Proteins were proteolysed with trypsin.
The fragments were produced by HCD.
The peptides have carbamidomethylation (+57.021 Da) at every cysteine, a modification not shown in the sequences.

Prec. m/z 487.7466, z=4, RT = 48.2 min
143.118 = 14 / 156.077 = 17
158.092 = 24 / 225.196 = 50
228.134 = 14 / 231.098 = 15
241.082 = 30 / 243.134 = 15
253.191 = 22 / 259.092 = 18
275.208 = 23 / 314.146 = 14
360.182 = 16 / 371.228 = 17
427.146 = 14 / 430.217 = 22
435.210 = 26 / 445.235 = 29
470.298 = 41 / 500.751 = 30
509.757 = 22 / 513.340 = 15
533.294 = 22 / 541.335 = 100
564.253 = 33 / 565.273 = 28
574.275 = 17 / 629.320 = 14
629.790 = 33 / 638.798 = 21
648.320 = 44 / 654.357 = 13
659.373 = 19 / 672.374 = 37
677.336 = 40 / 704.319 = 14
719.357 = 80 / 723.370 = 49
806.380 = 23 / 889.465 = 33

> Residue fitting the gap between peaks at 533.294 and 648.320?
The observed gap, 115.026, agrees with the residue mass of aspartate (D), 115.027.

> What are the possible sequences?
KLEVAMEEEGLADEEKK
Confidence: almost certain, 99%

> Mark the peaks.
- b5, 541.34
- y6, 719.36
- y5, 648.32
- b4, 470.30
- b6, 672.37
- y11-H2O++, 629.79
- y8, 889.47
- internal EE-H2O, 241.08
- y9-H2O++, 500.75
- y8++, 445.24
- y10-H2O++, 565.27
- y2, 275.21
- y9++, 509.76
- y4, 533.29
- y11++, 638.80
- internal EE, 259.09
- y10++, 574.28
- b3, 371.23
- y6++, 360.18
- internal EE-CO, 231.10
- internal LE, 243.13
- a5, 513.34
- y12++, 704.32
- b6-H2O, 654.36

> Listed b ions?
b3, b4, b5 and b6.

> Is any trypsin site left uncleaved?
2; cleavage was missed after K1 and K16.